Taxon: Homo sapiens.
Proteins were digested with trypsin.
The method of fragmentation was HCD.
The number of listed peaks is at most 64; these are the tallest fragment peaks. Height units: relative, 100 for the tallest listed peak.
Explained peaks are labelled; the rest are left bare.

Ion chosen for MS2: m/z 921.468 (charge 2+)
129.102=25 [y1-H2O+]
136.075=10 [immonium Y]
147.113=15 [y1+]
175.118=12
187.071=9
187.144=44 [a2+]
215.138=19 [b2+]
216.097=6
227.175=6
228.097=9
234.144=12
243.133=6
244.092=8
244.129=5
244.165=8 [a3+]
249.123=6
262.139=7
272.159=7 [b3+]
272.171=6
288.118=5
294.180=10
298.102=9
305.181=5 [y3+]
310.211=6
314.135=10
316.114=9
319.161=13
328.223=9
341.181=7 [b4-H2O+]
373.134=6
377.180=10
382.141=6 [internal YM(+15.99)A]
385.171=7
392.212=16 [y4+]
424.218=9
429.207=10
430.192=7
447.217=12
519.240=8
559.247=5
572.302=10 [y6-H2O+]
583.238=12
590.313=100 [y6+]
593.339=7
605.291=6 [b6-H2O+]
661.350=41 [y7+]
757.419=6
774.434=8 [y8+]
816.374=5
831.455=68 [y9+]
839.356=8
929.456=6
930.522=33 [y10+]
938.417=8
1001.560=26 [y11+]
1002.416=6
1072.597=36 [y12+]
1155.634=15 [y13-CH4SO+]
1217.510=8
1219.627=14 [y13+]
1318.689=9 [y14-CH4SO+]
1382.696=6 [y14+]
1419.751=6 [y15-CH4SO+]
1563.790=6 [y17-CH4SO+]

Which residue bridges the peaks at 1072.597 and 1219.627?
The interval measures 147.030 and matches methionine (M) with oxidation, residue mass 147.035.

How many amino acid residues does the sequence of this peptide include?
Residues: 19.

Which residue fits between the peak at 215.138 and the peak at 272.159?
They sit 57.021 apart, and that matches glycine (G) (residue mass 57.021).

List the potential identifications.
TIGSTYM(+15.99)AAVGLAPTSGTK
Certainty: very high

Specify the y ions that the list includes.
y1, y3, y4, y6, y7, y8, y9, y10, y11, y12, y13 and y14.

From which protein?
Adenylate cyclase type 1 (ADCY1, Q08828), residues 921 to 939.